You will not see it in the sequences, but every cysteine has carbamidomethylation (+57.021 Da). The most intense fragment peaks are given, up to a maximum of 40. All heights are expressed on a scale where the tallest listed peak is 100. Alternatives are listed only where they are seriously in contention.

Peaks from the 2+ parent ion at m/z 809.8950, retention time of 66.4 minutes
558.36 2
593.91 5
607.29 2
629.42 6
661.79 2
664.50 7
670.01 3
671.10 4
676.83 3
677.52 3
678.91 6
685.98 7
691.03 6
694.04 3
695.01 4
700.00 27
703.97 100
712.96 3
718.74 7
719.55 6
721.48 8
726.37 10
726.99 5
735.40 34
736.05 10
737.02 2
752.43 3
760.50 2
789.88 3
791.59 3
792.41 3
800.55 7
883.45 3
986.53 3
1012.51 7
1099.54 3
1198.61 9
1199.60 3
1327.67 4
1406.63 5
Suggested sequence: VLPKEGQMESVEAAM [very strong]
Elemental formula: C68H115N17O24S2
Theoretical neutral mass: 1617.7742 Da
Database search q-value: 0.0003
From protein: Thyroxine-binding globulin (SERPINA7, P05543)
Protein positions: 270-284
Organism: Homo sapiens
Precursor neutral mass: 1617.775 Da
Marked peaks: b13^2 = 700.00 | y13^2 = 703.97 | b14-H2O^2 = 726.37 | b14^2 or b7-NH3 = 735.40 | b7 = 752.43 | y14^2 = 760.50 | b8 = 883.45 | b9 = 1012.51 | b10 = 1099.54 | b11 = 1198.61 | b11 M+1 = 1199.60 | b12 = 1327.67 | y13 = 1406.63

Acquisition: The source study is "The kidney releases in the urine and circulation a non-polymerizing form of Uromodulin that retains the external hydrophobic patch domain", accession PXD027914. Organism: Homo sapiens. Recorded for this sample: method: Orbitrap Fusion Lumos, chymotrypsin digest, CID. Protein digestion was performed with chymotrypsin. Which fragmentation method? CID. The fragment scans are low resolution (about ±0.5 m/z).